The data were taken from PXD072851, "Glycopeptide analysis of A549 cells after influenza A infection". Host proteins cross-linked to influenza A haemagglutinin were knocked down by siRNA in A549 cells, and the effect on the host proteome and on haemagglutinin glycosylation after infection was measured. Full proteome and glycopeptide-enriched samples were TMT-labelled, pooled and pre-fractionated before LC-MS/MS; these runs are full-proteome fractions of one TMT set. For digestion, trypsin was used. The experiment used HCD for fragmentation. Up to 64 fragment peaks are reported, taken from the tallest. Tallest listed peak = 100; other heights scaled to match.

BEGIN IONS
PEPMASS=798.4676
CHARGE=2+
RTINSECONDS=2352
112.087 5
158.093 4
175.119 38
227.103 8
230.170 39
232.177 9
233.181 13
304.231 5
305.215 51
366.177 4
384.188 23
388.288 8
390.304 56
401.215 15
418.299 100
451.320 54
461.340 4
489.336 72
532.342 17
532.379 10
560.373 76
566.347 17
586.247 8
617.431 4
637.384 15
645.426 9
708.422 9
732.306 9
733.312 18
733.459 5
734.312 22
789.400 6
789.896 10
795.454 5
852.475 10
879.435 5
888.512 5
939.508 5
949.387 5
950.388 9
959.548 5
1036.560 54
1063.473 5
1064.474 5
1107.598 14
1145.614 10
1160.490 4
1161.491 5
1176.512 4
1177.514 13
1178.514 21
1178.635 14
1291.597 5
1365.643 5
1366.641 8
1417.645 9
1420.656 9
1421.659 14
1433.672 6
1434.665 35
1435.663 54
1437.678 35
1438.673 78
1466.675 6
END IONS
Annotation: b1 (418.299); b3 (560.373); b2 (489.336); a1 (390.304); y1 (451.320); y8 (1036.560); cleaved tag (305.215); y2 (566.347); y3 (637.384); y10 (1178.635); y9 (1107.598); b10 (1145.614); y6 (852.475); a3 (532.379); y4 (708.422); y7 (939.508); b8 (959.548); y5 (795.454); b7 (888.512); a2 (461.340)
Likeliest peptide: [TMTpro]-IAAPSGSAADK[TMTpro]
Assignment confidence: 0.99
Competing matches: none found
PTMs: a TMTpro tag on the N-terminus and a TMTpro tag on K11
Elemental formula: C57[13C]14H120N14[15N]4O22
Calculated monoisotopic mass: 1594.9176 Da
Error: +1.9 ppm
Bond coverage: 10 of 10
From protein: Bifunctional purine biosynthesis protein ATIC (ATIC, P31939)
Neutral mass: 1594.921 Da
Termini: one end was not made by the enzyme
Residues the ladder does not order: none